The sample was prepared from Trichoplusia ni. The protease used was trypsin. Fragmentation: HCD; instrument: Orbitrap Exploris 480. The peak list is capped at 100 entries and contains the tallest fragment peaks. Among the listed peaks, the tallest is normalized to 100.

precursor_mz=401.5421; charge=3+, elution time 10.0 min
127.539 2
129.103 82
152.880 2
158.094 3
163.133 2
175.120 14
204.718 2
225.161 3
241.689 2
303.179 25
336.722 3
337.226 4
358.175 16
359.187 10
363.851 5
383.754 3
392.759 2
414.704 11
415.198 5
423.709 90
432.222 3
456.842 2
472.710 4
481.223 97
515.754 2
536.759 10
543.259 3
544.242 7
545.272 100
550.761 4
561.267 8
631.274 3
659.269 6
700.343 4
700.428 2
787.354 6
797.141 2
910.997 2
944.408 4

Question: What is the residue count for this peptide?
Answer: Length: 9 residues.

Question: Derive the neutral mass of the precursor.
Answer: 1201.604 Da, found by subtracting 1.00728 from the m/z and multiplying the difference by 3.

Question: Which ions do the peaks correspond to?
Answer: 175.120 y1 +R, 303.179 y2 +Q, 432.222 y3 +E, 561.267 y4 +E, 359.187 y5^2+ +R, 423.709 y6^2+ +E, 481.223 y7^2+ +D, 545.272 y8^2+ +K, 363.851 y8^3+, 158.094 y1-17, 415.198 y3-17, 543.259 y4-18, 544.242 y4-17, 700.343 y5-17, 414.704 y6-18^2+, 944.408 y7-17, 472.710 y7-17^2+, 536.759 y8-17^2+, 225.161 b2-17

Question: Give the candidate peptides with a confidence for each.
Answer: LKDEREEQR - 99%